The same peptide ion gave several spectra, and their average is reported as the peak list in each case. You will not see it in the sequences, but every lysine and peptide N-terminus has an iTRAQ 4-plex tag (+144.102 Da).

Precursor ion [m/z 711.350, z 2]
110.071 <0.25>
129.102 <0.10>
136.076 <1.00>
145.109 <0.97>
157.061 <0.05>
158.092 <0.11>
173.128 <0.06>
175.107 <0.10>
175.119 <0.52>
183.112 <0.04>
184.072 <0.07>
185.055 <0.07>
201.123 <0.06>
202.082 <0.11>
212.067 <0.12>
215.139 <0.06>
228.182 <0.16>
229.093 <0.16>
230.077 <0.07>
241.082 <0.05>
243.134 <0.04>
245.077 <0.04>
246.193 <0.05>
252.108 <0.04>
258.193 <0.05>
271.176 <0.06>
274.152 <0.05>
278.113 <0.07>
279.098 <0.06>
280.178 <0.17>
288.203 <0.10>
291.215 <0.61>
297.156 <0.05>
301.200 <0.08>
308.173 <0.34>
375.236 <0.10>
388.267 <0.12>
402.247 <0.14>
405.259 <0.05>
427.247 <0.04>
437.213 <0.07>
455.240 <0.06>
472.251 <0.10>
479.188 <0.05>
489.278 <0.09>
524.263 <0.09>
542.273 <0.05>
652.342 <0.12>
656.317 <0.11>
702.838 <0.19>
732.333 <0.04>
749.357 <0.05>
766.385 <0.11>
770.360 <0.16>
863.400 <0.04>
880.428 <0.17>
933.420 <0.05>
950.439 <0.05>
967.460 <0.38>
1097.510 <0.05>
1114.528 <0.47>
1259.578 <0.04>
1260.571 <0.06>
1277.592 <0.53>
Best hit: YFSNNYNSLR (confidence 99%)
Elemental formula: C61[13C]3H92N17[15N]O19; Monoisotopic mass: 1420.6857 Da; Matched intensity: 67%; Stretches of unproven order: none
Peak identities: 136.076 -> imm Y, 145.109 -> intact tag, 158.092 -> y1-NH3, 173.128 -> internal SL-CO, 175.119 -> y1, 183.112 -> internal SL-H2O, 184.072 -> internal SN-H2O, 201.123 -> internal SL, 202.082 -> internal SN, 229.093 -> internal NN, 271.176 -> y2-NH3, 278.113 -> internal NY, 280.178 -> a1, 288.203 -> y2, 308.173 -> b1, 375.236 -> y3, 427.247 -> a2, 455.240 -> b2, 472.251 -> y4-NH3, 479.188 -> internal SNNY, 489.278 -> y4, 524.263 -> b3-H2O, 542.273 -> b3, 652.342 -> y5, 656.317 -> b4, 702.838 -> precursor-NH3²⁺, 749.357 -> y6-NH3, 766.385 -> y6, 770.360 -> b5, 863.400 -> y7-NH3, 880.428 -> y7, 933.420 -> b6, 950.439 -> y8-NH3, 967.460 -> y8, 1097.510 -> y9-NH3, 1114.528 -> y9

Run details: The biological material was derived from Plasmodium falciparum. Fragmentation mode: HCD.